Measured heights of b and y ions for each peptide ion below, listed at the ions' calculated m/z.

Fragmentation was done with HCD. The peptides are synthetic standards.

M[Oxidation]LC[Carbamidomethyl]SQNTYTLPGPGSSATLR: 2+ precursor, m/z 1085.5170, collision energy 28
175.119 : 2 y1+
261.127 : 2 b2+
288.203 : 1 y2+
389.251 : 2 y3+
421.157 : 6 b3+
460.288 : 1 y4+
547.320 : 2 y5+
634.352 : 1 y6+
636.248 : 2 b5+
750.291 : 2 b6+
788.426 : 5 y8+
845.448 : 5 y9+
851.339 : 4 b7+
942.500 : 100 y10+
1014.402 : 2 b8+
1055.584 : 14 y11+
1115.450 : 2 b9+
1156.632 : 11 y12+
1228.534 : 5 b10+
1319.695 : 7 y13+
1420.743 : 3 y14+
1534.786 : 3 y15+

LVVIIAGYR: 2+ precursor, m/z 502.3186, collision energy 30
213.160 : 75 b2+
312.228 : 31 b3+
395.204 : 13 y3+
425.312 : 10 b4+
466.241 : 31 y4+
579.325 : 61 y5+
692.409 : 57 y6+
791.477 : 100 y7+
890.546 : 8 y8+

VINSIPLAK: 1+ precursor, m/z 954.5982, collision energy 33
147.113 : 2 y1+
213.160 : 16 b2+
218.150 : 19 y2+
327.203 : 12 b3+
331.234 : 5 y3+
414.235 : 25 b4+
428.287 : 100 y4+
527.319 : 2 b5+
541.371 : 3 y5+
628.403 : 2 y6+
742.446 : 2 y7+

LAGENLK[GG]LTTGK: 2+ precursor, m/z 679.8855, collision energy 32
147.113 : 16 y1+
185.128 : 56 b2+
204.134 : 49 y2+
242.150 : 30 b3+
305.182 : 53 y3+
371.193 : 12 b4+
381.229 : 2 y6++
406.230 : 74 y4+
437.771 : 5 y7++
485.235 : 15 b5+
494.793 : 12 y8++
519.314 : 90 y5+
559.314 : 13 y9++
587.825 : 29 y10++
598.320 : 9 b6+
623.344 : 33 y11++
761.452 : 100 y6+
840.457 : 15 b7+
874.536 : 45 y7+
953.541 : 9 b8+
988.579 : 68 y8+
1054.589 : 4 b9+
1117.621 : 16 y9+
1174.643 : 73 y10+
1245.680 : 24 y11+

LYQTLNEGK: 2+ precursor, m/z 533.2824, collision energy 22
204.134 : 7 y2+
277.155 : 64 b2+
333.177 : 4 y3+
395.209 : 33 y7++
405.213 : 22 b3+
447.220 : 15 y4+
476.740 : 20 y8++
506.261 : 7 b4+
560.304 : 15 y5+
619.345 : 4 b5+
661.352 : 55 y6+
789.410 : 100 y7+
952.473 : 13 y8+

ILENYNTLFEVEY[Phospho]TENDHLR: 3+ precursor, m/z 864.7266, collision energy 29
227.175 : 100 b2+
356.218 : 15 b3+
425.262 : 24 y3+
628.751 : 18 y9++
654.332 : 23 y5+
678.285 : 16 y10++
816.341 : 35 y12++
872.883 : 50 y13++
884.422 : 53 y7+
980.428 : 60 y15++
1061.959 : 23 y16++
1127.452 : 57 y8+
1183.502 : 57 y18++
1256.494 : 64 y9+
1355.563 : 52 y10+
1484.605 : 22 y11+
1631.674 : 17 y12+

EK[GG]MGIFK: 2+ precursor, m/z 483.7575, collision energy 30
147.113 : 66 y1+
294.181 : 100 y2+
372.188 : 10 b2+
407.265 : 8 y3+
419.236 : 5 y6++
464.287 : 68 y4+
503.228 : 6 b3+
595.327 : 99 y5+
673.334 : 6 b5+
820.402 : 2 b6+
837.465 : 5 y6+